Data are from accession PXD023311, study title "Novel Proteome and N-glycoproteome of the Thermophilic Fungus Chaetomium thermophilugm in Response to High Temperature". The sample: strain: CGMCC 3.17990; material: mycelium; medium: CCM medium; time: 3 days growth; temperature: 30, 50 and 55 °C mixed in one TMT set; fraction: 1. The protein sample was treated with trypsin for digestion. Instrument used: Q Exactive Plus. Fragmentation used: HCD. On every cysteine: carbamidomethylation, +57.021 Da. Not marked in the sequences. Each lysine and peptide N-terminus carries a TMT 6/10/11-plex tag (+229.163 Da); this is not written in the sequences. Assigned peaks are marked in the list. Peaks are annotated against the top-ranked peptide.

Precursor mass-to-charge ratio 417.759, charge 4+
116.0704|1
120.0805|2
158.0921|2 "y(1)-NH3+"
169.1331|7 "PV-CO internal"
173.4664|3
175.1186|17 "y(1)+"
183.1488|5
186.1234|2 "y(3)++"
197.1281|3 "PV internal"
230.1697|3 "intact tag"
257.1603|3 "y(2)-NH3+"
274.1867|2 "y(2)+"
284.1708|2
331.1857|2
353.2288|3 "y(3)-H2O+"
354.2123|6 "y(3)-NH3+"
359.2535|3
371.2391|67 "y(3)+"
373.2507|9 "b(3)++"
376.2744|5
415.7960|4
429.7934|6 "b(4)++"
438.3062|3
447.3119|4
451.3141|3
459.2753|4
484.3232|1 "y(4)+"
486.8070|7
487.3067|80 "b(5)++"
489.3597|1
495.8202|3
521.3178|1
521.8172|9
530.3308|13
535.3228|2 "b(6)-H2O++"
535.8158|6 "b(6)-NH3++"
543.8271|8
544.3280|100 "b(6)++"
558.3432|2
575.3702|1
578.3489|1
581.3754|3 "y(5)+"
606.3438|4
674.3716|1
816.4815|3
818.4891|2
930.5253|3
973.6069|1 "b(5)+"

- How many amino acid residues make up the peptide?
  Residues: 11.

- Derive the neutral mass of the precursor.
  It comes to 1667.007 Da, via (m/z − 1.00728) × 4.

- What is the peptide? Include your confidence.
  KGTLDNPIPVR, 99%

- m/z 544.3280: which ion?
  For m/z 544.3280, the assignment is b(6)++: the first 6 residues (KGTLDN), charge 2+.